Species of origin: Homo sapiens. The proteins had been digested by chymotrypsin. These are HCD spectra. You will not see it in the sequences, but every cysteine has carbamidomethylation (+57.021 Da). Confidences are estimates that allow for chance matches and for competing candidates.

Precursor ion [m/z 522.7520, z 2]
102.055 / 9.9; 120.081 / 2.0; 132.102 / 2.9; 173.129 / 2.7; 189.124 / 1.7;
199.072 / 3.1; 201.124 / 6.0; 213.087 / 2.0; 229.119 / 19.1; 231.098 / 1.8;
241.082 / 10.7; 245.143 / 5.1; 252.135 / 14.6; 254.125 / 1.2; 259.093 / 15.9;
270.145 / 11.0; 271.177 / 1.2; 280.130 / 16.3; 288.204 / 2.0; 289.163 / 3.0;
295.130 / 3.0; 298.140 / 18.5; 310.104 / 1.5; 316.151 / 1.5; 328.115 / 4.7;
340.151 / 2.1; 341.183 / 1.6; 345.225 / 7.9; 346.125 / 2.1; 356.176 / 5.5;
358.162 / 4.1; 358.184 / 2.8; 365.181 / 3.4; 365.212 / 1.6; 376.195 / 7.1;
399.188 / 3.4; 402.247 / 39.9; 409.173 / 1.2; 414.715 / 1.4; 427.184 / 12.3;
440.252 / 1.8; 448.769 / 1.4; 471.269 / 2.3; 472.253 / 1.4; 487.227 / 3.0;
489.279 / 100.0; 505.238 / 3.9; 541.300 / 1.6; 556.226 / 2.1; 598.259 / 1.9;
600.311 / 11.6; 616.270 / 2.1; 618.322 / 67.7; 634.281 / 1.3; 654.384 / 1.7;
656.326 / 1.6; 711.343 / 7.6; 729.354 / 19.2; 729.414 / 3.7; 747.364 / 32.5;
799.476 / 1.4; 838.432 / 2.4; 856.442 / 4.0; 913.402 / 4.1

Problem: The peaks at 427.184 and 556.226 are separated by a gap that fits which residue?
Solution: The distance between the peaks is 129.042, which fits the residue mass of glutamate (E), 129.043.

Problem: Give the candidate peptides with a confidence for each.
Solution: [-17.0265]-QSVEESGGRL
Probability: 0.99

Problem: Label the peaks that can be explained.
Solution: 102.055 [imm(E)], 132.102 [y1], 199.072 [b2], 201.124 [internal VE-CO], 229.119 [internal VE], 231.098 [internal EE-CO], 241.082 [internal EE-H2O], 245.143 [y5^2], 259.093 [internal EE], 270.145 [a3], 271.177 [y2-NH3], 280.130 [b3-H2O], 288.204 [y2], 298.140 [b3], 316.151 [internal SVE], 328.115 [internal EES-H2O], 340.151 [internal VEE-H2O], 345.225 [y3], 346.125 [internal EES], 358.162 [internal VEE], 358.184 [internal SGGR], 365.181 [y7-H2O^2], 399.188 [a4], 402.247 [y4], 409.173 [b4-H2O], 414.715 [y8-H2O^2], 427.184 [b4], 471.269 [y5-H2O], 472.253 [y5-NH3], 489.279 [y5], 556.226 [b5], 600.311 [y6-H2O], 618.322 [y6], 729.354 [y7-H2O], 747.364 [y7], 913.402 [b9]

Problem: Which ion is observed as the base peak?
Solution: It is y5 at m/z 489.279: the last 5 residues (SGGRL), charge 1+.

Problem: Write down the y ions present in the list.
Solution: y1, y2, y3, y4, y5, y6 and y7.